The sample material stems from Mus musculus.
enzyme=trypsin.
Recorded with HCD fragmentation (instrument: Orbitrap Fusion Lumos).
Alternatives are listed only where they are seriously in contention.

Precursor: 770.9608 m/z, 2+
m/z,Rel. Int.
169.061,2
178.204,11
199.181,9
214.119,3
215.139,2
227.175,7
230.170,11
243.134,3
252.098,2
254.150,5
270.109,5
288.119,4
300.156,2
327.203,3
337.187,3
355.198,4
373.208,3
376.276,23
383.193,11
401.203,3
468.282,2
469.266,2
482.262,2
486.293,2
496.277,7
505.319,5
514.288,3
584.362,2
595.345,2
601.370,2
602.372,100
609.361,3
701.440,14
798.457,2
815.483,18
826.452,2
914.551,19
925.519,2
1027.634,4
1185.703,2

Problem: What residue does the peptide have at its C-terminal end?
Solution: Lysine (K)

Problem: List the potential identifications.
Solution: LLEGTIVNVPEK[+229.1629]
Reliability: 99%
Also possible: nothing close

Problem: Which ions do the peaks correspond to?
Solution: 199.181 a2, 214.119 internal-VN, 215.139 internal-TI, 227.175 b2, 230.170 whole tag, 243.134 internal-LE, 270.109 internal-EGT-H2O, 288.119 internal-EGT, 300.156 internal-LEG, 327.203 internal-IVN, 376.276 y1, 401.203 internal-LEGT, 486.293 a5, 496.277 b5-H2O, 505.319 y2, 514.288 b5, 584.362 y3-H2O, 602.372 y3, 609.361 b6-H2O, 701.440 y4, 798.457 y5-NH3, 815.483 y5, 914.551 y6, 1027.634 y7, 1185.703 y9

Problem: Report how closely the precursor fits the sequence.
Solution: Taking 770.9610 as the calculated m/z, the error equals -0.3 ppm.

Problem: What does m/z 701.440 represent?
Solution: m/z 701.440 is labelled y4, which refers to the last 4 residues (VPEK), charge 1+.

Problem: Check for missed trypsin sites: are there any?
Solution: Count: 0.

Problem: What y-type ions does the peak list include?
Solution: y1, y2, y3, y4, y5, y6, y7 and y9.